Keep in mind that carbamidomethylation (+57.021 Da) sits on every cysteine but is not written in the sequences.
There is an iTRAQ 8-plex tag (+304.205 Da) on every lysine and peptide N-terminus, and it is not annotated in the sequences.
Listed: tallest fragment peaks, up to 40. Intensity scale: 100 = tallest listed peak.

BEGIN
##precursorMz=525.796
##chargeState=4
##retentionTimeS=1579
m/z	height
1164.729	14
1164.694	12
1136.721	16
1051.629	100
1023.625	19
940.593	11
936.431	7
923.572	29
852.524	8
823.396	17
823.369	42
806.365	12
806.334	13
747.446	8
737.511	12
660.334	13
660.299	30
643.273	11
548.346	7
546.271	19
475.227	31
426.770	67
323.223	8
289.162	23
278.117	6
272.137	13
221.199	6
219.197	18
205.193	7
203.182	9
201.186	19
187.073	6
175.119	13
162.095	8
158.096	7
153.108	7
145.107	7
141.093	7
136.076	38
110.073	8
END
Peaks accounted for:
ion	m/z
y1 +R	175.119
y2 +N	289.162
y4 +GE	475.227
y5 +A	546.271
y6 +N	660.299
y7 +Y	823.369
b1 +K	737.511
b2 +D	852.524
b2(2+)	426.770
b3 +A	923.572
b4 +Q	1051.629
b5 +I	1164.729
y2-17	272.137
y6-17	643.273
y7-17	806.334
a5	1136.721
DA internal	187.073
immonium Y	136.076
Candidate sequences: {"KDAQILYNAGENR": 0.99}
Mods: only the fixed ones; Molecular formula: C77[13C]14H150N26[15N]2O28; Theoretical neutral mass: 2099.1585 Da; Protein match: Annexin (ANXA3, A0ABI7Z9A7); Residues: 323-335; Stretches of unproven order: G10-E11

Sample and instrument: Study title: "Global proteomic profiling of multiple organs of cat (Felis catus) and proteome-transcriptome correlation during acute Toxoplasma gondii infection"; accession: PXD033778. Sample: Felis catus. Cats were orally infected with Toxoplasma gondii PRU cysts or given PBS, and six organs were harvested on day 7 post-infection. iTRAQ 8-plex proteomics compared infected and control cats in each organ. The sample: time: 7 days post-infection. Peptides were produced with trypsin as the protease. For these measurements the instrument was TripleTOF 5600.